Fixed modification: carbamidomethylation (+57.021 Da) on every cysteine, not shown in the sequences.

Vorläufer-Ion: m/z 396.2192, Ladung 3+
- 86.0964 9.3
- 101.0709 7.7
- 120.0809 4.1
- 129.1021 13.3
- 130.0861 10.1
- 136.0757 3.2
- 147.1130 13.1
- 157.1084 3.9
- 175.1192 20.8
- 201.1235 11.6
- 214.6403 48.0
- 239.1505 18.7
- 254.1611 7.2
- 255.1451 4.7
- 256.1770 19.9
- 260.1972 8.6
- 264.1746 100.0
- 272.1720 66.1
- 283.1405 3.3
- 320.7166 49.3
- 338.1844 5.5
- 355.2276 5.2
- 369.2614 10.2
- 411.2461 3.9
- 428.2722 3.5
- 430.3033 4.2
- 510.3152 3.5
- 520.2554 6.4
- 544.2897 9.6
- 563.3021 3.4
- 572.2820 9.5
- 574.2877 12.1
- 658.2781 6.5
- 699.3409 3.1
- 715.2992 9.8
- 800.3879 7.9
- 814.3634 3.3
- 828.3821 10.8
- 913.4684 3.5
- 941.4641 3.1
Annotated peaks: {"86.0964": "imm(L/I)", "101.0709": "imm(Q)", "129.1021": "y1-H2O", "130.0861": "y1-NH3", "147.1130": "y1", "201.1235": "a2", "260.1972": "y2", "430.3033": "y4", "544.2897": "y9 2+", "814.3634": "b7"}
Possible sequences:
1. VERQEDGILK | fairly high, 85%
2. none of these | very low, 15%
Modifications: none
Molecular formula: C50H87N15O18
Theoretical neutral mass: 1185.6354 Da
Precursor error: +0.4 ppm
Share of listed intensity explained: 17%
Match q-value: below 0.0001
From protein: Large ribosomal subunit protein uL6c (KIW84_012907, A0A9D5GXB0)
Observed mass: 1185.636 Da
Order not shown by the fragments: E2-D6

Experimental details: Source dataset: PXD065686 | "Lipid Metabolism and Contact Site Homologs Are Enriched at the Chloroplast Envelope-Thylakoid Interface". Biological source: Lathyrus oleraceus. The study asks how lipids move from the chloroplast envelope to the thylakoid membrane, testing for direct membrane contacts. Pea chloroplast membranes were split into inner envelope and thylakoid fractions and then separated on continuous sucrose gradients. Serial gradient fractions were profiled by proteomics to find proteins enriched in an intermediate-density membrane population. Sample conditions: material: chloroplast membrane fraction; extract: sucrose gradient membrane fraction, in-gel tryptic digest. Proteins were cut into peptides with trypsin. Measured on Orbitrap Eclipse.